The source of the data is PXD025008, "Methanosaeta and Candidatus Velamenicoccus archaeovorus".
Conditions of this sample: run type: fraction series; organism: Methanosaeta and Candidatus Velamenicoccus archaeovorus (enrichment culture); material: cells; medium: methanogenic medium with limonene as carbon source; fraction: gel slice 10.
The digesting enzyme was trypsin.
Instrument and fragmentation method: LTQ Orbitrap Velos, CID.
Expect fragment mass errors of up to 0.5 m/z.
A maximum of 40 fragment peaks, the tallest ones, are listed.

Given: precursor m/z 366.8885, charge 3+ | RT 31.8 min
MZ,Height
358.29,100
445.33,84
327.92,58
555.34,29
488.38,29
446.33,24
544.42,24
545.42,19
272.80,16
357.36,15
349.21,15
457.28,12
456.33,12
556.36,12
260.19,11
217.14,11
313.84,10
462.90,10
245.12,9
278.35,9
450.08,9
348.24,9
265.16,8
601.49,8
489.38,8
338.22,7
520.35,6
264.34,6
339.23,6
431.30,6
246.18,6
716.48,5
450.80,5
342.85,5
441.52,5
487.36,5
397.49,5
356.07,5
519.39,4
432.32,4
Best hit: VVEQVVGAVAK (prob. 0.99)
Calculated monoisotopic mass: 1097.6445 Da; Mass error: -0.7 ppm; Intensity explained: 44%; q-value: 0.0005; Precursor neutral mass: 1097.644 Da; Order not shown by the fragments: E3-Q4, G7-K11
Explained peaks: 445.33 y5; 544.42 y6; 272.80 y6^2+; 450.80 y9^2+; 456.33 b4; 555.34 b5; 278.35 b5^2+; 327.92 b6^2+; 446.33 y5 M+1; 556.36 b5 M+1